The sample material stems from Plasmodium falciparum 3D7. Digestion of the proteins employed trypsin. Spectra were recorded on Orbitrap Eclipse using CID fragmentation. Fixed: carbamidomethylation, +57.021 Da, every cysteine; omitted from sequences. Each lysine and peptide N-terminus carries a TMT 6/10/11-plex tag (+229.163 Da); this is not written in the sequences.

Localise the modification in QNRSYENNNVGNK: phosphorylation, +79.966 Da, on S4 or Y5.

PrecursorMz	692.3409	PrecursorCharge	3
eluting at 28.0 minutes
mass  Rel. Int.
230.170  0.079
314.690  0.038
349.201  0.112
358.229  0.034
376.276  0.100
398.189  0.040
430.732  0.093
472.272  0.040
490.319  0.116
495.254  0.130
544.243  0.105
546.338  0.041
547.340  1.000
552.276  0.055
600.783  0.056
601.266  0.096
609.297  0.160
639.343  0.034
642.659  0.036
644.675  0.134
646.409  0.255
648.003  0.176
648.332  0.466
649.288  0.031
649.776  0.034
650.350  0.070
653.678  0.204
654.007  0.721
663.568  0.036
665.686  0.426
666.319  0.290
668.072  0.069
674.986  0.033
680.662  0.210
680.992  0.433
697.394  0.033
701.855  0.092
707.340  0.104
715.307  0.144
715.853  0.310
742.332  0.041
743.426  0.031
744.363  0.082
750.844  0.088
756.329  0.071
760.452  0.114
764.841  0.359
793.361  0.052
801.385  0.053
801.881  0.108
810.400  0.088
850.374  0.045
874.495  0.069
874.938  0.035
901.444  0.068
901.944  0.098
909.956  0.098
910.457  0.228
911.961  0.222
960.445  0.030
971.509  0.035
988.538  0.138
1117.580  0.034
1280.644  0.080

b4(2+) at 398.189 and y9 at 1280.644 can be matched with the modification on S4, but not with it on Y5. The position is S4, as in QNRS(ph)YENNNVGNK.

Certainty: 99%
Fragment matches: 376.276 is y1; 490.319 is y2; 547.340 is y3; 646.409 is y4; 760.452 is y5; 874.495 is y6; 988.538 is y7; 1117.580 is y8; 1280.644 is y9; 358.229 is b1; 472.272 is b2; 314.690 is b3(2+); 398.189 is b4(2+); 544.243 is b6(2+); 601.266 is b7(2+); 715.307 is b9(2+); 764.841 is b10(2+); 850.374 is b12(2+); 743.426 is y5-NH3; 971.509 is y7-NH3; 697.394 is b4-H3PO4; 349.201 is b4-H3PO4(2+); 430.732 is b5-H3PO4(2+); 495.254 is b6-H3PO4(2+); 552.276 is b7-H3PO4(2+); 609.297 is b8-H3PO4(2+); 649.776 is b8-NH3(2+); 666.319 is b9-H3PO4(2+); 715.853 is b10-H3PO4(2+); 756.329 is b10-NH3(2+); 744.363 is b11-H3PO4(2+); 801.385 is b12-H3PO4(2+); 230.170 is intact tag